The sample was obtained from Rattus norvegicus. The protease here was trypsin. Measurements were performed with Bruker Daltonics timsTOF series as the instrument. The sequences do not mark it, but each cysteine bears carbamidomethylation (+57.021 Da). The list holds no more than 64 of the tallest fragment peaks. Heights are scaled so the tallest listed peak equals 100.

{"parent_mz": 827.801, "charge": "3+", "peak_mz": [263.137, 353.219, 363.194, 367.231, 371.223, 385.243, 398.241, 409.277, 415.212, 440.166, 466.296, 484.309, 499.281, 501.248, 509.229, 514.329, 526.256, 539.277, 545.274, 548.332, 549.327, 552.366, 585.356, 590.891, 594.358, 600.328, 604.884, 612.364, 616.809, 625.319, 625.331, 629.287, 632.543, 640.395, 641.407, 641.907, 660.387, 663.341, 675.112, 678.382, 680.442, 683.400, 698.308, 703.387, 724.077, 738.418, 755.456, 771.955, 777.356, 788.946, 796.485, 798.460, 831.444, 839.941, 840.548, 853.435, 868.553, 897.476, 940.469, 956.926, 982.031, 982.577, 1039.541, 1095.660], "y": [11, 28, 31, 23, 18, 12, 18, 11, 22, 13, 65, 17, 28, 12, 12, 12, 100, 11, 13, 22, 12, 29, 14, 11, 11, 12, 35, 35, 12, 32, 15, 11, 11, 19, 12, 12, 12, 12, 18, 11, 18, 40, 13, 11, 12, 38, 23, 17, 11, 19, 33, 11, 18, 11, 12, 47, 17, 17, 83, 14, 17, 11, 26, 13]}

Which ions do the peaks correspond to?
363.19 (y3 +STR) | 526.26 (y4 +Y) | 625.33 (y5 +V) | 738.42 (y6 +L) | 853.44 (y7 +D) | 940.47 (y8 +S) | 1039.54 (y9 +V) | 371.22 (b4) | 484.31 (b5 +I) | 755.46 (b8 +LTG) | 868.55 (b9 +I) | 982.58 (b10 +N) | 1095.66 (b11 +L) | 509.23 (y4-NH3) | 353.22 (b4-H2O) | 466.30 (b5-H2O) | 680.44 (b7-H2O) | 840.55 (a9) | 263.14 (internal YV) | 385.24 (internal ILTG)

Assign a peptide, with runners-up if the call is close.
LAVSILTGINLLAYVSDLVYSTR
Est. probability: 0.99

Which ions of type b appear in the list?
b4, b5, b8, b9, b10 and b11.

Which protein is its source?
Myeloid-associated differentiation marker (Myadm, Q6VBQ5), residues 290 to 312.